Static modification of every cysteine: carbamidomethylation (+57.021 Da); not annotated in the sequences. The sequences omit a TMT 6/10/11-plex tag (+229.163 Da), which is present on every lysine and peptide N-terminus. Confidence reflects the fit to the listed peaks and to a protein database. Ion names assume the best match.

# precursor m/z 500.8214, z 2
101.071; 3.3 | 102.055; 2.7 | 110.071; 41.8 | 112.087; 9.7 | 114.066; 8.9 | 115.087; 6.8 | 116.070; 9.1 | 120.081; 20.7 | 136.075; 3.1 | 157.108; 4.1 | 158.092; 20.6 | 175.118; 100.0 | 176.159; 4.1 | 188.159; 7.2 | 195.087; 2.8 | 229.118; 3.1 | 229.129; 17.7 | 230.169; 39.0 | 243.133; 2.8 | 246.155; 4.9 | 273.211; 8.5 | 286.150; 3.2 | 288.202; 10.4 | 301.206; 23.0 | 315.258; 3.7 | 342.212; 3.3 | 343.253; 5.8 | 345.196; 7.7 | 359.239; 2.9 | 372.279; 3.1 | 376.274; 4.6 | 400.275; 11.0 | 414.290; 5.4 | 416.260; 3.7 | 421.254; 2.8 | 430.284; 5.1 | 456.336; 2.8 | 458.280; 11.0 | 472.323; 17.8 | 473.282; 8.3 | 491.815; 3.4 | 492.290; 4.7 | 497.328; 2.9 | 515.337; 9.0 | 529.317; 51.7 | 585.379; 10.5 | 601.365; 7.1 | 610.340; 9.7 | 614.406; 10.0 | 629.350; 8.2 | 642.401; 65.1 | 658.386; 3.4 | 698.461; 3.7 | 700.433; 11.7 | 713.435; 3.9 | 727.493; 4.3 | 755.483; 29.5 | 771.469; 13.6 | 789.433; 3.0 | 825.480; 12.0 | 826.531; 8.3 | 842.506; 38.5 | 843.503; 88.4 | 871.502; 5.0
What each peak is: 175.118 is y_1; 246.155 is y_2; 359.239 is y_3; 472.323 is y_4; 601.365 is y_5; 700.433 is y_6; 301.206 is b_1; 400.275 is b_2; 529.317 is b_3; 642.401 is b_4; 755.483 is b_5; 157.108 is y_1-H2O; 158.092 is y_1-NH3; 229.129 is y_2-NH3; 342.212 is y_3-NH3; 273.211 is a_1; 372.279 is a_2; 614.406 is a_4; 727.493 is a_5; 491.815 is prec-H2O++; 229.118 is internal-VE; 243.133 is internal-EL; 102.055 is imm. E; 112.087 is imm. R-NH3; 230.169 is cleaved tag
Possible identities:
1. AVELLAR	0.35
2. VAELLAR	0.35
3. another sequence or form	0.30
The peaks leave doubt about the order of one residue pair.

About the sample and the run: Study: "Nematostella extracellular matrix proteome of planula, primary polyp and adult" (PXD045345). Material from Nematostella vectensis was analysed. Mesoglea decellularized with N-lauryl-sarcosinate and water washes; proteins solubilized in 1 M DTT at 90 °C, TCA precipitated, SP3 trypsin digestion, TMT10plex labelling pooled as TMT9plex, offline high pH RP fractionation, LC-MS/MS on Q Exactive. Sample conditions: material: decellularized mesoglea (extracellular matrix). Protein digestion was performed with trypsin. The data come from Q Exactive.